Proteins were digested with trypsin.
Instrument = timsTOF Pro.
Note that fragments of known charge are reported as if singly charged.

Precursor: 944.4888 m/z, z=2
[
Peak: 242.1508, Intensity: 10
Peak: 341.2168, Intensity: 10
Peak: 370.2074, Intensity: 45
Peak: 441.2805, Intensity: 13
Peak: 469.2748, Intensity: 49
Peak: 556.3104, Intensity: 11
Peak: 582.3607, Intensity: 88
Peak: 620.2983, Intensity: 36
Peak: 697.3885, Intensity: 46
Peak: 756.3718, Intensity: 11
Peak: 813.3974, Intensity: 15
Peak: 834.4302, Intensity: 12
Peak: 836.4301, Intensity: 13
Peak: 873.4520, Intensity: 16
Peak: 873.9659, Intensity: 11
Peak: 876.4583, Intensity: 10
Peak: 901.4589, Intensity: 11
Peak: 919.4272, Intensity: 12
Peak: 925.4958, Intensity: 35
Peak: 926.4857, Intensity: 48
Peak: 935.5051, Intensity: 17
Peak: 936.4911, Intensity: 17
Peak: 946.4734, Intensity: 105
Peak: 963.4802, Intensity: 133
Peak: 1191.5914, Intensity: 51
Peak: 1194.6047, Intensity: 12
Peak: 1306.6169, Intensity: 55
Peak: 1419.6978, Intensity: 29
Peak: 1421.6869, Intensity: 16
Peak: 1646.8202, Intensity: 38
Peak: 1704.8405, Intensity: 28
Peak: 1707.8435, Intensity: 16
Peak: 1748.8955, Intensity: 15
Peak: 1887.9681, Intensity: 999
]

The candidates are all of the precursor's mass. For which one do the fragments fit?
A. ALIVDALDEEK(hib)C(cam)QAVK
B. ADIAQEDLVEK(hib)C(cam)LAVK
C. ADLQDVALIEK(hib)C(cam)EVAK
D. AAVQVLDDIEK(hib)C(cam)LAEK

Candidate D: AAVQVLDDIEK(hib)C(cam)LAEK. The b and y ions that match come to 0 for A, 0 for B, 0 for C and 14 for D.

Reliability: 90%
Annotated peaks: 620.2983: y5, 834.4302: y6, 963.4802: y7, 1191.5914: y9, 1306.6169: y10, 1419.6978: y11, 1646.8202: y13, 873.4520: y14++, 242.1508: b3, 370.2074: b4, 469.2748: b5, 582.3607: b6, 697.3885: b7, 925.4958: b9, 441.2805: a5, 1887.9681: p, 341.2168: QVL internal